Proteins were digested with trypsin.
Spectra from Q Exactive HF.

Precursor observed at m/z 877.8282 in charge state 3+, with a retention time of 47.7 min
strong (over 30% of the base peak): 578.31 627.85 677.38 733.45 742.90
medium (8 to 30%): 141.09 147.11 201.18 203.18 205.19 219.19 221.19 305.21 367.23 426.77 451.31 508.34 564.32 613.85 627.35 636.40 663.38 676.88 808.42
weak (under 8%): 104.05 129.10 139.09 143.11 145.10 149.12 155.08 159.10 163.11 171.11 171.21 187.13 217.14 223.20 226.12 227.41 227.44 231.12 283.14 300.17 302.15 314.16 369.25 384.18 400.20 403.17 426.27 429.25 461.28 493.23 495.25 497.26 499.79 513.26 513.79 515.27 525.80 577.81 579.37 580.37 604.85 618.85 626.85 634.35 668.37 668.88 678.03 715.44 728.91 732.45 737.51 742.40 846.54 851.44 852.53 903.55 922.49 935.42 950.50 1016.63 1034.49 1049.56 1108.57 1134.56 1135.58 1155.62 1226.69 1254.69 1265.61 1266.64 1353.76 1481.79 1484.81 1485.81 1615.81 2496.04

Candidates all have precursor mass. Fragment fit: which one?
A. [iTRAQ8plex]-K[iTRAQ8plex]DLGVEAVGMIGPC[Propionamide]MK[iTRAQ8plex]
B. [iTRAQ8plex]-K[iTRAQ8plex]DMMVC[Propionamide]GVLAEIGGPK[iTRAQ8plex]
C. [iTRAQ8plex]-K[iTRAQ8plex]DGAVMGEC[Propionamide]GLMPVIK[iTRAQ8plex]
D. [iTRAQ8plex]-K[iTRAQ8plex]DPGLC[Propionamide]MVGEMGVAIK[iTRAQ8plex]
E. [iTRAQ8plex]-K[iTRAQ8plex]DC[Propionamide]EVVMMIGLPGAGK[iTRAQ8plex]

E fits best. Per candidate, the matched b and y ions number 6 for A, 5 for B, 5 for C, 5 for D and 23 for E.

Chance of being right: 0.90
Ions assigned:
- 104.05: imm(M)
- 155.08: PG internal
- 226.12: PGA internal
- 283.14: PGAG internal
- 305.21: intact tag
- 367.23: y5^2
- 369.25: b1^2
- 426.77: b2^2
- 451.31: y1
- 508.34: y2
- 513.79: b3^2
- 578.31: b4^2
- 579.37: y3
- 627.85: b5^2
- 636.40: y4
- 668.37: b6-H2O^2
- 677.38: b6^2
- 733.45: y5
- 737.51: b1
- 742.90: b7^2
- 808.42: b8^2
- 846.54: y6
- 852.53: b2
- 903.55: y7
- 1016.63: y8
- 1155.62: b4
- 1226.69: a5
- 1254.69: b5
- 1353.76: b6
- 1484.81: b7
- 1485.81: b7 iso1